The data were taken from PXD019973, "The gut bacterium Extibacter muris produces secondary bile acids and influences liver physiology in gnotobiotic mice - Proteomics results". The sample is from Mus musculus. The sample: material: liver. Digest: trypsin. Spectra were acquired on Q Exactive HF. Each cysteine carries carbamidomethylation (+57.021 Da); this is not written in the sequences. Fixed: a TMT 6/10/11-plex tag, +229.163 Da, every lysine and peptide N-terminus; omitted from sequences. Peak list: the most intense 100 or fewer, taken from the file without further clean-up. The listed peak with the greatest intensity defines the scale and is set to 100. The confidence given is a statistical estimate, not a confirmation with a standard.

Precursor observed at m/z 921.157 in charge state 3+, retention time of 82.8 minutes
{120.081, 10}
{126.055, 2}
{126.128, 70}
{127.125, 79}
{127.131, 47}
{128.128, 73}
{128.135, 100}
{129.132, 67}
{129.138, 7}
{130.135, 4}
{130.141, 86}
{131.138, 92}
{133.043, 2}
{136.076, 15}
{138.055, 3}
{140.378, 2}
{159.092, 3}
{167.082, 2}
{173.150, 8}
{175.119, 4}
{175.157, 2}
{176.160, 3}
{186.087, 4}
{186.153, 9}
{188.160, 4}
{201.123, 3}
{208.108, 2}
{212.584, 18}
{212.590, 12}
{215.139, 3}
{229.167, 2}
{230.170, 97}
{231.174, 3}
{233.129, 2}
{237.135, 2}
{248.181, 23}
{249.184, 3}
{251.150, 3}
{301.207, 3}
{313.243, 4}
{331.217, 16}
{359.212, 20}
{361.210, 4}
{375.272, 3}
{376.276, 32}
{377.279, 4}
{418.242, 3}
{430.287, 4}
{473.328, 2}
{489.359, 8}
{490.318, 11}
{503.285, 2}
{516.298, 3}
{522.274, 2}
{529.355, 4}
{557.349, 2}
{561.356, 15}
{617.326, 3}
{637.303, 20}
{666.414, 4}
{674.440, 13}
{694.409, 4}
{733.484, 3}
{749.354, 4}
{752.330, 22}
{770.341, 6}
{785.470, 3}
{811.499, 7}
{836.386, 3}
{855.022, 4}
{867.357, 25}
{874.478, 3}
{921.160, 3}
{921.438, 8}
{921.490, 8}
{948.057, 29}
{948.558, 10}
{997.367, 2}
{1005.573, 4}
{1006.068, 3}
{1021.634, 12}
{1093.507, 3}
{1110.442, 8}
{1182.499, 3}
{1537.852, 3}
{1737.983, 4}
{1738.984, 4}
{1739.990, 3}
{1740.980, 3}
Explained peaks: 376.28 [y1 +K], 490.32 [y2 +N], 561.36 [y3 +A], 674.44 [y4 +L], 811.50 [y5 +H], 1021.63 [y7 +PL], 855.02 [y13²⁺], 948.06 [y15²⁺ +GE], 1005.57 [y16²⁺ +N(+0.98)], 359.21 [b1 +E], 522.27 [b2 +Y], 637.30 [b3 +D], 752.33 [b4 +D], 867.36 [b5 +N(+0.98)], 1110.44 [b8 +GEG], 331.22 [a1], 921.16 [precursor³⁺], 186.09 [internal-AN], 215.14 [internal-IT], 251.15 [internal-LH], 120.08 [imm(F)], 136.08 [imm(Y)], 230.17 [intact tag], 126.13 [reporter], 127.13 [reporter], 127.13 [reporter], 128.13 [reporter], 128.14 [reporter], 129.13 [reporter], 129.14 [reporter], 130.14 [reporter], 130.14 [reporter], 131.14 [reporter], 231.17 [intact tag+i], 377.28 [y1+i], 921.49 [precursor³⁺+i], 948.56 [y15²⁺+i], 1006.07 [y16²⁺+i]
Putative peptide: EYDDN(+0.98)GEGITIFRPLHLANK 0.99
Molecular formula: C118[13C]8H195N29[15N]2O38
Intensity explained: 82%
Bonds covered: 13 of 19
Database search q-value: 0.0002
Protein match: Protein disulfide-isomerase A3 (Pdia3, P27773)
Location: 195-214
Protein's organism: Mus musculus
Precursor neutral mass: 2760.449 Da
Residues whose order the peaks leave open: G6-E7, I9-R13, P14-L15